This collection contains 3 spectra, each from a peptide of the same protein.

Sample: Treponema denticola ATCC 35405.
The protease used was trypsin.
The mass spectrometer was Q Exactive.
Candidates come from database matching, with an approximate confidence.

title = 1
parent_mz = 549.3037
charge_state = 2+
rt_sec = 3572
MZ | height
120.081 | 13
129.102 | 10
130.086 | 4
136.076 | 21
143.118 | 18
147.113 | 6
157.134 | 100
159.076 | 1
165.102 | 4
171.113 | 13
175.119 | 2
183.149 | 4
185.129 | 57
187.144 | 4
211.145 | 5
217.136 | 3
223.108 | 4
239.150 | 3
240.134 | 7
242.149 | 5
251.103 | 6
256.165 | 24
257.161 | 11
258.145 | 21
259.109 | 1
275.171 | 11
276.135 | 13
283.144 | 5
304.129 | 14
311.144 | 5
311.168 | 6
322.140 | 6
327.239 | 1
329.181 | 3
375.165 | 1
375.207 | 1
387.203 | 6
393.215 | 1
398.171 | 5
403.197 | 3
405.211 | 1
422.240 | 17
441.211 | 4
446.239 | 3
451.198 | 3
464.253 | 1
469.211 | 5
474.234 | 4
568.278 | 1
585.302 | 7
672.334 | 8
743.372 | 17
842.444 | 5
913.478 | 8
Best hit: AIAVASYFQK (0.99)
What each peak is: 147.113 (y1), 275.171 (y2), 422.240 (y3), 585.302 (y4), 672.334 (y5), 743.372 (y6), 842.444 (y7), 913.478 (y8), 185.129 (b2), 256.165 (b3), 129.102 (y1-H2O), 130.086 (y1-NH3), 257.161 (y2-H2O), 258.145 (y2-NH3), 405.211 (y3-NH3), 568.278 (y4-NH3), 157.134 (a2), 143.118 (int AV-CO), 159.076 (int AS), 171.113 (int AV), 223.108 (int SY-CO), 242.149 (int AVA), 251.103 (int SY), 276.135 (int FQ), 304.129 (int ASY-H2O), 322.140 (int ASY), 329.181 (int AVAS), 398.171 (int SYF), 469.211 (int ASYF), 120.081 (immonium F), 136.076 (immonium Y)

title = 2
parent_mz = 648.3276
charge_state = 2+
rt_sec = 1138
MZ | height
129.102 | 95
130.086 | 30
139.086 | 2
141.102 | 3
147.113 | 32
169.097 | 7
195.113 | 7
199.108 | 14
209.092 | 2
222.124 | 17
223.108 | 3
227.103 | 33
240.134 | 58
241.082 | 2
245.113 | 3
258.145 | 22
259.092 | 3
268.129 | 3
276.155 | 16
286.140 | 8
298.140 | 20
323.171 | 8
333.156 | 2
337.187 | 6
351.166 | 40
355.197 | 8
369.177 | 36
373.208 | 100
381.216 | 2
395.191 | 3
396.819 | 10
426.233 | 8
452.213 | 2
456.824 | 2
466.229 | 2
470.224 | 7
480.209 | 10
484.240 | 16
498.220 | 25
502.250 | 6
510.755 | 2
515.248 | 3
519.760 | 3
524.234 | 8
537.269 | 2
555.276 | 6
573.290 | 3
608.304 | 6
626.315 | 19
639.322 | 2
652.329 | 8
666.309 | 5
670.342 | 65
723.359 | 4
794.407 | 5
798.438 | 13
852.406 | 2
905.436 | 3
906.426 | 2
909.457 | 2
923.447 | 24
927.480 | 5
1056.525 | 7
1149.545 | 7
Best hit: [-17.0265]-QKEEKPAEPEK (0.99)
What each peak is: 147.113 (y1), 276.155 (y2), 373.208 (y3), 502.250 (y4), 573.290 (y5), 670.342 (y6), 798.438 (y7), 927.480 (y8), 1056.525 (y9), 240.134 (b2), 369.177 (b3), 498.220 (b4), 626.315 (b5), 794.407 (b7), 923.447 (b8), 510.755 (b9++), 1149.545 (b10), 129.102 (y1-H2O), 130.086 (y1-NH3), 258.145 (y2-H2O), 355.197 (y3-H2O), 484.240 (y4-H2O), 555.276 (y5-H2O), 652.329 (y6-H2O), 519.760 (y9-H2O++), 222.124 (b2-H2O), 223.108 (b2-NH3), 351.166 (b3-H2O), 480.209 (b4-H2O), 608.304 (b5-H2O), 905.436 (b8-H2O), 906.426 (b8-NH3), 470.224 (a4), 639.322 (precursor-H2O++), 141.102 (int PA-CO), 169.097 (int PA), 199.108 (int EP-CO), 209.092 (int EP-H2O), 227.103 (int EP), 241.082 (int EE-H2O), 259.092 (int EE), 298.140 (int PAE), 395.191 (int PAEP), 426.233 (int EKPA), 524.234 (int PAEPE)

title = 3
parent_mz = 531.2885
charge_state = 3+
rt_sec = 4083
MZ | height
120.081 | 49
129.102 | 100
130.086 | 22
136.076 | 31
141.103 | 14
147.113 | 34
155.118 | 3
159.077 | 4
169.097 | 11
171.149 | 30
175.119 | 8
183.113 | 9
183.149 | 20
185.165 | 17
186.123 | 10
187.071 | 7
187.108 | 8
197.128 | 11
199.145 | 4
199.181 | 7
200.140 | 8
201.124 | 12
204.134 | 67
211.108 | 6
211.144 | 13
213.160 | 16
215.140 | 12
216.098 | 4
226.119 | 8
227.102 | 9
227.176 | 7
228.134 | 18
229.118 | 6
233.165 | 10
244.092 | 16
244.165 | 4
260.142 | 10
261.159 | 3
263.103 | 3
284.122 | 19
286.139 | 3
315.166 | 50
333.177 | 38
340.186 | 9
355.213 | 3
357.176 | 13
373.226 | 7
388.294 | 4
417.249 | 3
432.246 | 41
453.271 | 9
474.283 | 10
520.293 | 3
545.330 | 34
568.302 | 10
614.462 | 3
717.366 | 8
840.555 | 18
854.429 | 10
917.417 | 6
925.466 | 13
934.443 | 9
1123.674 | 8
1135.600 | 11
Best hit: MKLFDANNIIVEGK (0.99)
What each peak is: 147.113 (y1), 204.134 (y2), 333.177 (y3), 432.246 (y4), 545.330 (y5), 260.142 (b2), 373.226 (b3), 520.293 (b4), 934.443 (b8), 129.102 (y1-H2O), 130.086 (y1-NH3), 186.123 (y2-H2O), 187.108 (y2-NH3), 315.166 (y3-H2O), 355.213 (b3-H2O), 917.417 (b8-NH3), 286.139 (int VEG), 120.081 (immonium F)

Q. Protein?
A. OmpA family protein (TDE_1663, Q73M47).

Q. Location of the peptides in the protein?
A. QKEEKPAEPEK (25-35), AIAVASYFQK (117-126), MKLFDANNIIVEGK (127-140).

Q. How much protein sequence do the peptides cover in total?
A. Coverage = 35/167 residues = 21%.